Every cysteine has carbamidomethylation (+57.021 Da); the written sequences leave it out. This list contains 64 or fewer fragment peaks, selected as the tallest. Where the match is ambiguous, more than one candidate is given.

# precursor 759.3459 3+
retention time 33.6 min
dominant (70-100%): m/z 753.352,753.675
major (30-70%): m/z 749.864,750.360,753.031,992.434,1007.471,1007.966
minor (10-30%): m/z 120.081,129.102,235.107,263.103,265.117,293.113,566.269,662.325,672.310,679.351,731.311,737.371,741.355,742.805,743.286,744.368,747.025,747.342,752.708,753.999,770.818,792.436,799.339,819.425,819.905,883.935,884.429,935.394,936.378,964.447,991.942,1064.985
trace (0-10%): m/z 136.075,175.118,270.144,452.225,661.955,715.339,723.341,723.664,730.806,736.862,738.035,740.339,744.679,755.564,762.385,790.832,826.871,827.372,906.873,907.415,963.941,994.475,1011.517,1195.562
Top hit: FDSCENSLKSNSDLLNYNR, probability 99%
Calculated monoisotopic mass: 2275.0175 Da
Error: -0.7 ppm
What each peak is:
* 175.118 = y1
* 452.225 = y3
* 566.269 = y4
* 679.351 = y5
* 792.436 = y6
* 1195.562 = y10
* 662.325 = y11²⁺
* 762.385 = y13²⁺
* 819.425 = y14²⁺
* 883.935 = y15²⁺
* 963.941 = y16²⁺
* 1007.471 = y17²⁺
* 1064.985 = y18²⁺
* 263.103 = b2
* 742.805 = b13²⁺
* 799.339 = b14²⁺
* 790.832 = b14-NH3²⁺
* 235.107 = a2
* 753.352 = parent-H2O³⁺
* 753.675 = parent-NH3³⁺
* 120.081 = immonium F
* 136.075 = immonium Y
* 884.429 = y15²⁺ 13C
* 964.447 = y16²⁺ 13C
* 1007.966 = y17²⁺ 13C

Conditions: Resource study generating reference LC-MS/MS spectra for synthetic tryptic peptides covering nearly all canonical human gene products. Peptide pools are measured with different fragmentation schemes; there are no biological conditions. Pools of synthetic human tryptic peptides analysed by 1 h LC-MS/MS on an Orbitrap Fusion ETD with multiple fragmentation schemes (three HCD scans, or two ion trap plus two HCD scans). Conditions of this sample: run type: standard. Fragmentation technique: HCD. Origin: chemical peptide synthesis.